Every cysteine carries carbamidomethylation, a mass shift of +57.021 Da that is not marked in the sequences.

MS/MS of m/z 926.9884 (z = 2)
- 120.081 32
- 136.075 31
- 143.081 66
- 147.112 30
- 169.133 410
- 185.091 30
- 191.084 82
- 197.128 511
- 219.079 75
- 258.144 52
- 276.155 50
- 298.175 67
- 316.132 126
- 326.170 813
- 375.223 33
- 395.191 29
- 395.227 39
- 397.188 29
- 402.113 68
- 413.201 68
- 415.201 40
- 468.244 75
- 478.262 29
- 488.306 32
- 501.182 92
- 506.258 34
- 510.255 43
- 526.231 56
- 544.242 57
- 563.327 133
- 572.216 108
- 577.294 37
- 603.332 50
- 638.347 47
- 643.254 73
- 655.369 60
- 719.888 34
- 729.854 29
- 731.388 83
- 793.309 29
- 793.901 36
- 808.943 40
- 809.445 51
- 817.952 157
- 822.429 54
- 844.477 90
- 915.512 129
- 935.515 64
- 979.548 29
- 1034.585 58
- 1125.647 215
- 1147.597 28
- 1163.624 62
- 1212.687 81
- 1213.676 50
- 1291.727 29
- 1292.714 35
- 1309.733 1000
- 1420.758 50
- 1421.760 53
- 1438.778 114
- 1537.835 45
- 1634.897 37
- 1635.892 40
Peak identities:
147.112 → y1 +K
276.155 → y2 +E
375.223 → y3 +V
488.306 → y4 +L
603.332 → y5 +D
731.388 → y6 +Q
844.477 → y7 +L
915.512 → y8 +A
1125.647 → y10 +PL
563.327 → y10++
1212.687 → y11 +S
1309.733 → y12 +P
655.369 → y12++
1438.778 → y13 +E
719.888 → y13++
1537.835 → y14 +V
1634.897 → y15 +P
817.952 → y15++
219.079 → b2 +SM
316.132 → b3 +P
415.201 → b4 +V
544.242 → b5 +E
258.144 → y2-H2O
1291.727 → y12-H2O
1292.714 → y12-NH3
1420.758 → y13-H2O
1421.760 → y13-NH3
808.943 → y15-H2O++
809.445 → y15-NH3++
397.188 → b4-H2O
526.231 → b5-H2O
191.084 → a2
169.133 → internal-PV-CO
185.091 → internal-PS
197.128 → internal-PV
298.175 → internal-SPL
326.170 → internal-PVE
395.227 → internal-PSPL
413.201 → internal-VEPS
510.255 → internal-PVEPS
638.347 → internal-PLALQD
1635.892 → y15 M+1
Best hit: SMPVEPSPLALQDLVEK [almost certain, 99%]
Elemental formula: C82H137N19O27S
Theoretical neutral mass: 1851.9652 Da
Share of listed intensity explained: 82%
Observed mass: 1851.962 Da
Residues whose order the peaks leave open: S1-M2, P8-L9

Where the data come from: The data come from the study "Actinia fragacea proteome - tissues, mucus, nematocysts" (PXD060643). The material is from Actinia fragacea. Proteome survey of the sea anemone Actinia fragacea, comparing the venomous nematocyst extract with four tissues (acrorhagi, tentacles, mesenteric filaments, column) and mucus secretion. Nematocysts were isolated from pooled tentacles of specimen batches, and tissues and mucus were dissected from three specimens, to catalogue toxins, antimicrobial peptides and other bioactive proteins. Experimental condition: material: nematocysts; extract: SDT buffer protein extract, trypsin digest. Enzymatic digestion was performed using trypsin. Instrument: Q Exactive HF.